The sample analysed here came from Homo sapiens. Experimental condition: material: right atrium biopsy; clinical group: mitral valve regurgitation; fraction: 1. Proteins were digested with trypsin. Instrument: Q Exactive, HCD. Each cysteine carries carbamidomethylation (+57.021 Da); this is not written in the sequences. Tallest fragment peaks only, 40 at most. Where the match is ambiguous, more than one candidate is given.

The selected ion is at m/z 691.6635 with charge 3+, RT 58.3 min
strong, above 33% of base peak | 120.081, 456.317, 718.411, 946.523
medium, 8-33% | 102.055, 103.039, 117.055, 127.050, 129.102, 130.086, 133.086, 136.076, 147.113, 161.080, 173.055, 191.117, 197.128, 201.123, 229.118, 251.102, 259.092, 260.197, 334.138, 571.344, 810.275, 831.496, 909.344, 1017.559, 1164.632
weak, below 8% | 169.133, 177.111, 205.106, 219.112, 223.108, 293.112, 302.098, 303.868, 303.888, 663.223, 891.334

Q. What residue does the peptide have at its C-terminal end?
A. Lysine, K.

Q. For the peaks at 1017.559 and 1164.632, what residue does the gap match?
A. The peaks are 147.073 apart, matching phenylalanine (F) with residue mass 147.068.

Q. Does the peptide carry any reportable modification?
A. No, nothing to report.

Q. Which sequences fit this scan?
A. GDEESYEVFADLFDPVIK
Match probability: 0.99

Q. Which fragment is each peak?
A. 102.06 = imm(E), 120.08 = imm(F), 129.10 = y1-H2O, 130.09 = y1-NH3, 136.08 = imm(Y), 147.11 = y1, 169.13 = PV-CO internal, 173.06 = b2, 191.12 = FA-CO internal, 197.13 = PV internal, 201.12 = EV-CO internal, 219.11 = FA internal, 223.11 = SY-CO internal, 229.12 = EV internal, 251.10 = SY internal, 259.09 = EE internal, 260.20 = y2, 293.11 = YE internal, 302.10 = b3, 334.14 = FAD internal, 456.32 = y4, 571.34 = y5, 663.22 = b6-H2O, 718.41 = y6, 810.28 = b7, 831.50 = y7, 891.33 = b8-H2O, 909.34 = b8, 946.52 = y8, 1017.56 = y9, 1164.63 = y10